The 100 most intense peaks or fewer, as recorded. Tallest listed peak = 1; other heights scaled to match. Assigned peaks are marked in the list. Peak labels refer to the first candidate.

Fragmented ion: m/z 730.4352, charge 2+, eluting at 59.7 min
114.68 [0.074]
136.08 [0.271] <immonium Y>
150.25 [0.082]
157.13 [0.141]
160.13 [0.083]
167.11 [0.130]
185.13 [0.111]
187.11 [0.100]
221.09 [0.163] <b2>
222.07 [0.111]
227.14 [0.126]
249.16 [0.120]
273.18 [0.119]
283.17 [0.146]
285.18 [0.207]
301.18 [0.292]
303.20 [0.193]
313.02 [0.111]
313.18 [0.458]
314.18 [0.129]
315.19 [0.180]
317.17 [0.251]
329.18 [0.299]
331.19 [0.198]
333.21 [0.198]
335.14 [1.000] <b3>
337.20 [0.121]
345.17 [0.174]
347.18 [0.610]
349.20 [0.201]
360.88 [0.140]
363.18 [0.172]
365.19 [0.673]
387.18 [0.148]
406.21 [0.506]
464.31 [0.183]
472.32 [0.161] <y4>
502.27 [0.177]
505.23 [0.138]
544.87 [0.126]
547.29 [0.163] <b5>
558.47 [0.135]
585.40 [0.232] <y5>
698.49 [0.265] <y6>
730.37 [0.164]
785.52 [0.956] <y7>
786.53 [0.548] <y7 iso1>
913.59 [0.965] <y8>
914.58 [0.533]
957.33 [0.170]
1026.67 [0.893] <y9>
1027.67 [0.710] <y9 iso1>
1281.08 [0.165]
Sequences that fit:
  YGNVLQSILAIIR, almost certain, 99%
Chemical formula: C67H114N18O18; Monoisotopic mass: 1458.8558 Da; Mass error: -0.0 ppm; Bonds covered: 8 of 12; Protein match: Guanine nucleotide-binding protein G(t) subunit alpha-2 (GNAT2, P19087); Position in protein: 74-86; Order taken from the database: Y1-G2, A10-R13

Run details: Origin (species): Homo sapiens. Note that fragmentation was by HCD.